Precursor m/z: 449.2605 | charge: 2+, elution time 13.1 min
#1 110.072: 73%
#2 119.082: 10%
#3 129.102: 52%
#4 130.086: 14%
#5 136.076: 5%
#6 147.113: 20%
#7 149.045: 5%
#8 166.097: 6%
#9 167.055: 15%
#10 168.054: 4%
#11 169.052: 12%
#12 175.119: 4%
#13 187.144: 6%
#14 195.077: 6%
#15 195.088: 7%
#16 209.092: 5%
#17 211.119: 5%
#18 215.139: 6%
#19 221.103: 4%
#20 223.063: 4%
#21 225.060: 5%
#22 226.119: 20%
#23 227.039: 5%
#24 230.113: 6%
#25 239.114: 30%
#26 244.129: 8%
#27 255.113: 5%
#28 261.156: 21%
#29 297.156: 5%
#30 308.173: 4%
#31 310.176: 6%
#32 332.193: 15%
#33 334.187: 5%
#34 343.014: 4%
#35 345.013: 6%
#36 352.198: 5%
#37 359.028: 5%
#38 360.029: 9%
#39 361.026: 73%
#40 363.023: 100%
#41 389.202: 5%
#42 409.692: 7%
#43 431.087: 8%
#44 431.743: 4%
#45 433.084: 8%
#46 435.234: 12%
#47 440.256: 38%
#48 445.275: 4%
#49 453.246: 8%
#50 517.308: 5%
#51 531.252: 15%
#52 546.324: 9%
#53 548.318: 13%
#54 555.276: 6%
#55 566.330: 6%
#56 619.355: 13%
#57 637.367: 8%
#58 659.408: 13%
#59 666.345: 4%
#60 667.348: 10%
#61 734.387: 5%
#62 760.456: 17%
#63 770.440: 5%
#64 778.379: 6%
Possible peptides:
* HTITIANK (near certain)
Elemental formula: C39H68N12O12
Calculated monoisotopic mass: 896.5080 Da
Error: -1.7 ppm
Explained intensity: 50%
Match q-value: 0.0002
Taxon: Phaffia rhodozyma
Peak labels: 147.113 -> y1, 261.156 -> y2, 332.193 -> y3, 445.275 -> y4, 546.324 -> y5, 659.408 -> y6, 760.456 -> y7, 239.114 -> b2, 352.198 -> b3, 453.246 -> b4, 566.330 -> b5, 637.367 -> b6, 129.102 -> y1-H2O, 130.086 -> y1-NH3, 244.129 -> y2-NH3, 221.103 -> b2-H2O, 334.187 -> b3-H2O, 435.234 -> b4-H2O, 548.318 -> b5-H2O, 619.355 -> b6-H2O, 734.387 -> b7-NH3, 211.119 -> a2, 440.256 -> precursor-H2O 2+, 187.144 -> int. TI-CO, 215.139 -> int. TI, 110.072 -> immonium H

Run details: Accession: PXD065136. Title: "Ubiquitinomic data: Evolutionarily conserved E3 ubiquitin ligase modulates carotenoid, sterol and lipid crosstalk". The specimen is from Phaffia rhodozyma. Sample details: strain: CBS 6938; material: cells; time: 12 h culture; extract: K-ε-GG ubiquitin remnant peptide enrichment. Protein cleavage by trypsin. Instrument = Q Exactive HF-X; fragmentation = HCD.